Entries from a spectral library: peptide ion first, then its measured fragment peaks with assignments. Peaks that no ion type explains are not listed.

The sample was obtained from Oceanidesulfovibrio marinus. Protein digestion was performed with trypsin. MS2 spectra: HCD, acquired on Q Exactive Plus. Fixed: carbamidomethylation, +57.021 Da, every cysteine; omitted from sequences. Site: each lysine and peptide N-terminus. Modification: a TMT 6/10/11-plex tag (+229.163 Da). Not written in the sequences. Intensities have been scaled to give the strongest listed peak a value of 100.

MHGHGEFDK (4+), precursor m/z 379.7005
102.055	5	imm E
110.071	27	imm H
120.081	100	imm F
167.092	7	int HG-28
195.087	8	int HG
230.169	93	cleaved tag
231.454	10	b4^3
241.130	4	y6^4
293.475	7	b6^3
324.129	3	int HGE
333.213	3	a1
346.677	33	b4^2
361.211	7	b1
366.183	4	b5-18^2
375.188	42	b5^2
376.275	85	y1
430.703	8	b6-18^2
439.709	56	b6^2
491.301	36	y2
498.268	8	b2
513.241	6	b7^2
555.287	18	b3
638.369	4	y3
Confidence in the match: 99%

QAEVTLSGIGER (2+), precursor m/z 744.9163
112.087	9	imm R-17
158.092	15	y1-17
175.119	85	y1
230.170	100	cleaved tag
330.234	22	a1
344.156	23	y3-17
358.228	61	b1
429.265	19	b2
558.308	32	b3
601.298	7	y6-17
618.322	8	y6
657.377	26	b4
731.408	9	y7
735.911	27	prec-18^2
736.408	35	prec-17^2
758.423	15	b5
832.452	17	y8
871.510	12	b6
931.521	17	y9
958.538	10	b7
1015.565	14	b8
1060.564	14	y10
1128.648	9	b9
1131.599	32	y11
1314.703	13	b11
Confidence in the match: 99%

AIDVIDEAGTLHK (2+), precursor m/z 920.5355
110.071	12	imm H
230.170	82	cleaved tag
273.212	12	a1
301.207	43	b1
376.275	85	y1
386.296	6	a2
414.291	30	b2
513.334	48	y2
529.318	100	b3
626.417	14	y3
628.386	37	b4
727.468	7	y4
741.470	25	b5
784.489	19	y5
855.524	24	y6
856.497	53	b6
911.529	35	prec-18^2
984.566	38	y7
985.547	24	b7
1056.576	15	b8
1099.593	26	y8
1212.679	23	y9
1214.644	8	b10
1309.716	7	b11-18
1311.747	31	y10
1327.733	7	b11
1426.775	13	y11
1464.791	12	b12
1539.856	13	y12
Confidence in the match: 99%

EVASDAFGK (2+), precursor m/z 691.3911
230.170	100	cleaved tag
331.217	16	a1
359.212	68	b1
376.275	47	y1
430.286	51	a2
433.297	31	y2
458.281	35	b2
529.318	27	b3
580.366	16	y3
616.348	10	b4
651.402	65	y4
682.384	22	prec-18^2
731.377	62	b5
766.429	11	y5
802.414	15	b6
853.461	16	y6
924.498	31	y7
949.482	10	b7
1006.503	6	b8
1023.568	22	y8
Confidence in the match: 99%